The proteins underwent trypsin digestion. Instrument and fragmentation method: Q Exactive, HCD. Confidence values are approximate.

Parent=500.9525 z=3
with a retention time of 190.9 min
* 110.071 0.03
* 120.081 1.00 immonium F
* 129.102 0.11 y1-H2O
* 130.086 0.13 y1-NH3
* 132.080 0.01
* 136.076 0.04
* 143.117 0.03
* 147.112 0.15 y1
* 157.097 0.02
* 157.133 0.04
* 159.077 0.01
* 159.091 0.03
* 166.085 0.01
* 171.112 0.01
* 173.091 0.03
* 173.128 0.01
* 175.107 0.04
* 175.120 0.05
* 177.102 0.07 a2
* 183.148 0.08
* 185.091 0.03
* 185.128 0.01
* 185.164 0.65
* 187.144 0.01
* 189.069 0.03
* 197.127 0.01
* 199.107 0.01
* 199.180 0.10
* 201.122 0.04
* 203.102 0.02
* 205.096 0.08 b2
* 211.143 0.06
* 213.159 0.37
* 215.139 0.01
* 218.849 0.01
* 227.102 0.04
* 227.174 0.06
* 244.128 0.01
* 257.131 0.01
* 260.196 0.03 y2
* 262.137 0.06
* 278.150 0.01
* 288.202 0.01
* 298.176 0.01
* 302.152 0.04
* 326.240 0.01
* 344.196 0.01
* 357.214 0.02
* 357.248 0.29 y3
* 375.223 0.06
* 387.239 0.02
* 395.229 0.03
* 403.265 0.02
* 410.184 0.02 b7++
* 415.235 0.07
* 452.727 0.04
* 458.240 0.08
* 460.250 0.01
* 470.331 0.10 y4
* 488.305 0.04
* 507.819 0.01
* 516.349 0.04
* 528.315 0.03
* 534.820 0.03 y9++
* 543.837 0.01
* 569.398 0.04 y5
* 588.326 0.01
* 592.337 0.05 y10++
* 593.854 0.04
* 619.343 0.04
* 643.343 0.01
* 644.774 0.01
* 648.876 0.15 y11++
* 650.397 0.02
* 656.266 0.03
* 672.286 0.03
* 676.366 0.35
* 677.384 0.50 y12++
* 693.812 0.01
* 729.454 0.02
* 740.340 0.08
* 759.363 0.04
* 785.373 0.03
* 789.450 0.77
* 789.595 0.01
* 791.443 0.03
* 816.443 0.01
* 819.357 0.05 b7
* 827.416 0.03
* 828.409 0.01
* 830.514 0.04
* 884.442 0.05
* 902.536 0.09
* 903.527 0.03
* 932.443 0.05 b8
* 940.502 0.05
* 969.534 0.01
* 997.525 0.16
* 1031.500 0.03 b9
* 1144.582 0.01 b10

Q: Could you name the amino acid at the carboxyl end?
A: Lysine [K].

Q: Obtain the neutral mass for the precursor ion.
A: 1499.836 Da, calculated as (m/z − 1.00728) × 3.

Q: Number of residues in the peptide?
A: Residues: 13.

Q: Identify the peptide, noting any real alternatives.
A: FGLDRDDLVLPLK
Match confidence: very high, 99%
Also possible: n/a
Likely also present: VLIGMLLDK, 2+, precursor 501.31. Ions: b2 (213.159), y2 (262.137), b3 (326.240), y3 (375.223), y4 (488.305), y5 (619.343), y6 (676.366), y7 (789.450), y8 (902.536)